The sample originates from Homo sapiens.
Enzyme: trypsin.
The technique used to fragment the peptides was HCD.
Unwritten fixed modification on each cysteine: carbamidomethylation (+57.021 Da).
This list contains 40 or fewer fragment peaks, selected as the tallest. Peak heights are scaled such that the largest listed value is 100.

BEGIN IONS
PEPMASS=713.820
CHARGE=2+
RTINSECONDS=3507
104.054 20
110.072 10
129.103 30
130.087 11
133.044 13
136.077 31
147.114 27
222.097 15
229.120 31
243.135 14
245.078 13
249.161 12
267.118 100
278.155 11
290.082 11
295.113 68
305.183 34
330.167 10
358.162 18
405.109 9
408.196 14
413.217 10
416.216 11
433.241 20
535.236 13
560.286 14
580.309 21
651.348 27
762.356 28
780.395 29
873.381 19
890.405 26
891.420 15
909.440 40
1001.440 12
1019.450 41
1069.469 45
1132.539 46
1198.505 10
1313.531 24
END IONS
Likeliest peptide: MYLEQSDFHEK
Est. probability: 0.90
Alternative assignments: none in contention
Modifications: none | Intensity explained: 52% | Organism: Homo sapiens | Order not shown by the fragments: M1-Y2, Q5-D7, H9-E10
Peak annotations:
104.054,imm(M)
110.072,imm(H)
129.103,y1-H2O
130.087,y1-NH3
136.077,imm(Y)
147.114,y1
243.135,int LE
267.118,a2
295.113,b2
408.196,b3
413.217,y3
560.286,y4
873.381,y7-NH3
890.405,y7
1001.440,y8-H2O
1019.450,y8
1132.539,y9
Likely co-fragmented peptide: LDECEEAFQGTK, charge 2, m/z 713.81; its peaks: b2 229.120, y3 305.183, b3 358.162, y4 433.241, y5 580.309, y6 651.348, y7 780.395, y8 909.440, y9 1069.469, y10 1198.505